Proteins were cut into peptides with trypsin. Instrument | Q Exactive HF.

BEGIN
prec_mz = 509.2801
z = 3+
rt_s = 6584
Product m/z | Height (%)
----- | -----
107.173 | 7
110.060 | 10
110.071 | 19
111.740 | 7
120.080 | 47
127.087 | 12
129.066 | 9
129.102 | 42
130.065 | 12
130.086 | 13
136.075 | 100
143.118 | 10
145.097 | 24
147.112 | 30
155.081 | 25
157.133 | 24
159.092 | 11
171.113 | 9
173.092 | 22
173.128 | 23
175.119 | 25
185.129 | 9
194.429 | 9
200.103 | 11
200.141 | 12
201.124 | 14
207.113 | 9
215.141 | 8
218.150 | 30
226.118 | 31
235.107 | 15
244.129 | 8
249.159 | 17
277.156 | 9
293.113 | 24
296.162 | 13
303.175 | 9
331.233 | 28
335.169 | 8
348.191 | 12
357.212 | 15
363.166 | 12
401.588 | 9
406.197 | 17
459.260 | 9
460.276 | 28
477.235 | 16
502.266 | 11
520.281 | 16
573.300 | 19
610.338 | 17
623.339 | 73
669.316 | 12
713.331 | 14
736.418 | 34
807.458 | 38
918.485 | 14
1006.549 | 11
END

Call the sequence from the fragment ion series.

Precursor m/z = 509.2801, charge = 3+, neutral mass = 1524.818 Da.

Beginning at water plus a proton (19.018), read the y ions from the C-terminus:
y1 147.112: +128.094 = K
y2 218.150: +71.038 = A
y3 331.233: +113.083 = L/I
y4 460.276: +129.043 = E
y5 623.339: +163.063 = Y
y6 736.418: +113.079 = L/I
y7 807.458: +71.040 = A
y9 1006.549: +199.091 = perhaps A + Q (order unknown)
Taking the last y ion from MH+ leaves 519.28 = a stretch that the mass alone does not identify

The b series is read from the N-terminus and starts from a proton (1.007):
b2 173.092: +172.085 = perhaps A + T (order unknown)
b3 244.129: +71.037 = A
b4 357.212: +113.083 = L/I
b5 520.281: +163.069 = Y

So far the sequence reads [172.085]ALY[199.091]ALYELAK, with masses in place of the unread parts. Any L could be I.

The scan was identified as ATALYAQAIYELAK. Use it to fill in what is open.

AT accounts for the 172.085 gap (calc. 172.085).
AQ accounts for the 199.091 gap (calc. 199.096).
Its calculated mass is 1524.819 Da, and the precursor gives 1524.818.

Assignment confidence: very high
Peaks accounted for:
y1-H2O 129.102
y1-NH3 130.086
immonium Y 136.075
a2 145.097
y1 147.112
b2-H2O 155.081
internal AL-CO 157.133
b2 173.092
internal AL 185.129
internal AQ 200.103
y2-H2O 200.141
y2-NH3 201.124
internal YA-CO 207.113
y2 218.150
b3-H2O 226.118
internal YA 235.107
b3 244.129
internal LY-CO 249.159
internal LY 277.156
internal YE 293.113
y3 331.233
internal ALY 348.191
b4 357.212
internal YAQ 363.166
internal IYE 406.197
y8-H2O 2+ 459.260
y4 460.276
internal AIYE 477.235
b5-H2O 502.266
b5 520.281
b6-H2O 573.300
y5 623.339
y6 736.418
y7 807.458
y8-NH3 918.485
y9 1006.549